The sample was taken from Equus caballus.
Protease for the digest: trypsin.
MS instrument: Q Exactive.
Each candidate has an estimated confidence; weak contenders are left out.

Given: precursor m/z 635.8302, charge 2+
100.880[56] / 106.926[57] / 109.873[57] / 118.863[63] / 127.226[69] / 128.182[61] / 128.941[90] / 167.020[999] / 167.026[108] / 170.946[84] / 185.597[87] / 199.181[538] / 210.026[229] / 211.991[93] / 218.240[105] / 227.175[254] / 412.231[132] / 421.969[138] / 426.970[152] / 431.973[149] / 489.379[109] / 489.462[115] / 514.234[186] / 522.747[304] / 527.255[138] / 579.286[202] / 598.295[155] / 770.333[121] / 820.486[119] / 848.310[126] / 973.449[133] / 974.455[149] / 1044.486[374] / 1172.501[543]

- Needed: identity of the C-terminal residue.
  Lysine, written K.

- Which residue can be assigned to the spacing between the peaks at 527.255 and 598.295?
  Peak-to-peak difference 71.040; matches alanine (A), residue mass 71.037.

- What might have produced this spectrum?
  LIANNFADHQK
Probability correct: 0.99

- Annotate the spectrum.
  199.18 → a2
227.18 → b2
412.23 → y3
514.23 → y9-NH3^2
522.75 → y9^2
527.26 → y4
579.29 → y10^2
598.30 → y5
973.45 → y8
974.46 → y8 isotope
1044.49 → y9

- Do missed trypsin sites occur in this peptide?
  Missed sites: 0.